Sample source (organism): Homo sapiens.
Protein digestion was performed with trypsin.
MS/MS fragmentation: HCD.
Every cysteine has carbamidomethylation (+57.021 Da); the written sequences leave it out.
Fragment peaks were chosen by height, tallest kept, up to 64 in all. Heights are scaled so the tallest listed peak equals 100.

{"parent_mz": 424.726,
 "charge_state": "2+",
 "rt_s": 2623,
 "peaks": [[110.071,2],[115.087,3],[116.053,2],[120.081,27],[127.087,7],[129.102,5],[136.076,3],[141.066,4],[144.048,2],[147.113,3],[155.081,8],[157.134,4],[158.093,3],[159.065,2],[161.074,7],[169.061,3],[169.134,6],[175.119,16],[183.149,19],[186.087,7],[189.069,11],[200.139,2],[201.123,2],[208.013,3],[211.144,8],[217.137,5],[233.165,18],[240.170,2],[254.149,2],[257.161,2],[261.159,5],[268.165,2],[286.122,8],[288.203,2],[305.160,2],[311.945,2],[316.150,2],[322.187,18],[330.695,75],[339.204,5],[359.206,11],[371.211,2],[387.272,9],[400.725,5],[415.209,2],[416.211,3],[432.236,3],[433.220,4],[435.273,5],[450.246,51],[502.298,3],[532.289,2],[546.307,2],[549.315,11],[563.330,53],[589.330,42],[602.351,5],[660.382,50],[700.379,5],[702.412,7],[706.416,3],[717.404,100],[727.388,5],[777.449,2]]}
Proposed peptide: MGPLQFR (0.99)
Explained intensity: 72%
Precursor neutral mass: 847.437 Da
Peak assignments: 120.081 F immonium; 127.087 GP-CO internal; 155.081 GP internal; 158.093 y1-NH3+; 161.074 a2+; 175.119 y1+; 183.149 PL-CO internal; 189.069 b2+; 211.144 PL internal; 268.165 GPL internal; 286.122 b3+; 305.160 y2-NH3+; 322.187 y2+; 330.695 y5++; 339.204 PLQ internal; 359.206 y6++; 416.211 precursor-NH3++; 432.236 y3-H2O+; 433.220 y3-NH3+; 450.246 y3+; 546.307 y4-NH3+; 563.330 y4+; 660.382 y5+; 700.379 y6-NH3+; 717.404 y6+